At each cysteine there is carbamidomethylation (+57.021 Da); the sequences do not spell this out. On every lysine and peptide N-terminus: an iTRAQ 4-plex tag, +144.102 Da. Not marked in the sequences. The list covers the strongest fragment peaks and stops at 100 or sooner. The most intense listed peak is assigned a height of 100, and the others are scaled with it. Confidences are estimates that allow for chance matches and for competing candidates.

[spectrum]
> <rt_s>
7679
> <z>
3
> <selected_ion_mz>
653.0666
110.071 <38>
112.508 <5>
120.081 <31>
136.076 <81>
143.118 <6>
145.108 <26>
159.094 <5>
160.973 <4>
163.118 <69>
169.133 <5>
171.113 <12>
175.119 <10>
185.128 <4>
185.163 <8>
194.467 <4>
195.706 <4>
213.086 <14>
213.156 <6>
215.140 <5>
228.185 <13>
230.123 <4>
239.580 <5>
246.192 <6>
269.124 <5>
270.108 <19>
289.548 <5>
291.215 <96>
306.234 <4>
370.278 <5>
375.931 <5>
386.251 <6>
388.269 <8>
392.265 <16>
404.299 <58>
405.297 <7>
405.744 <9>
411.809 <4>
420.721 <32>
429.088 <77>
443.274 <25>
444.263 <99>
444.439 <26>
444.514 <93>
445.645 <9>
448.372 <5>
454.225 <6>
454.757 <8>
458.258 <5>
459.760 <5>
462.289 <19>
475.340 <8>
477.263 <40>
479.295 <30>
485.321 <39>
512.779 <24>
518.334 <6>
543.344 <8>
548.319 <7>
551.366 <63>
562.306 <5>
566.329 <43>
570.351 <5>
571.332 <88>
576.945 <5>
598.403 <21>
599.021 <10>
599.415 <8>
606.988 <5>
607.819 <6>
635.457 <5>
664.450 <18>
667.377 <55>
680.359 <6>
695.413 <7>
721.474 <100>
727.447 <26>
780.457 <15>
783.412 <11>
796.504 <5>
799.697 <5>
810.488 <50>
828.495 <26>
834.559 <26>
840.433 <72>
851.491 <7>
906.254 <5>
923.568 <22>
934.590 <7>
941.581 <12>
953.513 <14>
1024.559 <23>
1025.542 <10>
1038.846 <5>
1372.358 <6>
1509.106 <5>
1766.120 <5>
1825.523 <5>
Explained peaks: 291.215 [y1], 404.299 [y2], 551.366 [y3], 664.450 [y4], 721.474 [y5], 834.559 [y6], 443.274 [b3], 571.332 [b4], 783.412 [b6], 840.433 [b7], 953.513 [b8], 1024.559 [b9], 270.108 [PDG internal], 120.081 [imm F], 145.108 [whole tag]
Suggested sequence: AVQQPDGLAVLGIFLK
Confidence: 90%
Modified residues: only the fixed ones
Molecular formula: C86[13C]6H153N21[15N]2O23
Error: +6.5 ppm
Source protein: Carbonic anhydrase 2 (CA2, P00918)
Protein positions: 133-148
Observed mass: 1956.178 Da
Stretches of unproven order: A1-Q3, P5-D6

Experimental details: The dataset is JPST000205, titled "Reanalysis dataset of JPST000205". Organism: Homo sapiens. Experimental condition: strain: HCT116; material: cells; health: colorectal cancer; itraq mix: metastatic clone (116, 117) vs non-metastatic parent clone (114, 115). Digestion: trypsin. Spectra were acquired on LTQ Orbitrap Velos.